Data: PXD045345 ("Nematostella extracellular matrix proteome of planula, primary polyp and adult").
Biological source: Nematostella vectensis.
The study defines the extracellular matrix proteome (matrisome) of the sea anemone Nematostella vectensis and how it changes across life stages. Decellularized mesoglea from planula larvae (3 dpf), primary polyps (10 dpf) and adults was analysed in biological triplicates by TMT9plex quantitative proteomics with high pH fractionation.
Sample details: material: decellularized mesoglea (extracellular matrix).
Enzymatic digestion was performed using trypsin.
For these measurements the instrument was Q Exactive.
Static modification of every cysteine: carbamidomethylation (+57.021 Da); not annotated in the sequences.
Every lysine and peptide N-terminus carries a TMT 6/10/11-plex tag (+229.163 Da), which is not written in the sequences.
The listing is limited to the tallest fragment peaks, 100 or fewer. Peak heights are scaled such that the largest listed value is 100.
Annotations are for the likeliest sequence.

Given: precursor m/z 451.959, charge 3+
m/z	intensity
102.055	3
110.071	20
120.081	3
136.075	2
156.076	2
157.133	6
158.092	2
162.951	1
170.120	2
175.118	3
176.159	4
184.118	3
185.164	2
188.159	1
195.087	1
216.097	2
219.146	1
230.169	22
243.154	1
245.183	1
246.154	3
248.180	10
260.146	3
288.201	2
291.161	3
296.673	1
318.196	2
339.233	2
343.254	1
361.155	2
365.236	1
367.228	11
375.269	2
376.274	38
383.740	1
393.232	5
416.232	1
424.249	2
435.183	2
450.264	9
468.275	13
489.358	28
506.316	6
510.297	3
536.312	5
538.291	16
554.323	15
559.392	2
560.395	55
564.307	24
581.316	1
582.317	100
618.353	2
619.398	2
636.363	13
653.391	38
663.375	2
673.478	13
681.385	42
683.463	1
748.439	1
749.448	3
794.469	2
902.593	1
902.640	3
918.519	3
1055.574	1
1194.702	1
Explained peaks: 110.071: Imm-H; 184.118: b1++; 216.097: int(TN); 230.169: tag ion; 245.183: y2++; 339.233: a1+; 367.228: b1+; 376.274: y1+; 424.249: b6-H2O++; 450.264: b2-H2O+; 468.275: b2+; 489.358: y2+; 554.323: a3+; 560.395: y3+; 564.307: b3-H2O+; 582.317: b3+; 653.391: a4+; 663.375: b4-H2O+; 673.478: y4+; 681.385: b4+; 794.469: b5+
Sequence: HTNVIALK [very strong, 99%]
Share of listed intensity explained: 76%; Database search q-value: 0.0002; Protein match: Protein kinase domain-containing protein (NEMVEDRAFT_v1g146932, A7T5M5); Position in protein: 92-99; Stretches of unproven order: none